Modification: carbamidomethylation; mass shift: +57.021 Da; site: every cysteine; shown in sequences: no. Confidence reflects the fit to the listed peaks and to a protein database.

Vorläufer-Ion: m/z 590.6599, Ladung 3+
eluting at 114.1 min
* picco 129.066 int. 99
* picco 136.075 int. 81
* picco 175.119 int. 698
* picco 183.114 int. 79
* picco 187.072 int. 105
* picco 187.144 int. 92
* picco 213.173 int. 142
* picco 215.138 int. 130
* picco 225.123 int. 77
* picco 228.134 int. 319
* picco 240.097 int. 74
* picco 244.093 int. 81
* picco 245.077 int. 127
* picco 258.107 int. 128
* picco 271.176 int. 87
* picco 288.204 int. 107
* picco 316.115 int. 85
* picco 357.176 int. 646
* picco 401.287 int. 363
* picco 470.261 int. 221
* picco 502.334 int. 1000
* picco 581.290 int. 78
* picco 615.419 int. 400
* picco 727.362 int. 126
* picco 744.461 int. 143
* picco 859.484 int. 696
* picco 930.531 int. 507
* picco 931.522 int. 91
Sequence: LNEIEQIADEITIIR, secure, 99%
PTMs: none; Theoretical neutral mass: 1768.9571 Da; Mass error: +0.4 ppm; Bond coverage: 12 of 14; Observed mass: 1768.958 Da; Residues whose order the peaks leave open: L1-N2, E5-Q6
Annotation: [(502.334, "y4"), (175.119, "y1"), (859.484, "y7"), (357.176, "b3"), (930.531, "y8"), (615.419, "y5"), (401.287, "y3"), (228.134, "b2"), (470.261, "b4"), (744.461, "y6"), (215.138, "internal-IT"), (258.107, "internal-EQ"), (245.077, "internal-DE"), (727.362, "b6"), (288.204, "y2"), (187.072, "internal-AD"), (187.144, "internal-IT-CO"), (271.176, "y2-NH3"), (316.115, "internal-ADE"), (244.093, "internal-NE"), (581.290, "b5-H2O"), (240.097, "internal-EQ-H2O")]

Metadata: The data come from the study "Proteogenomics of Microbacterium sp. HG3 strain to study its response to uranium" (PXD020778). Sampled organism(s): Microbacterium sp. Recorded for this sample: strain: HG3. Proteins were subjected to digestion with trypsin. Note that the instrument was Q Exactive HF.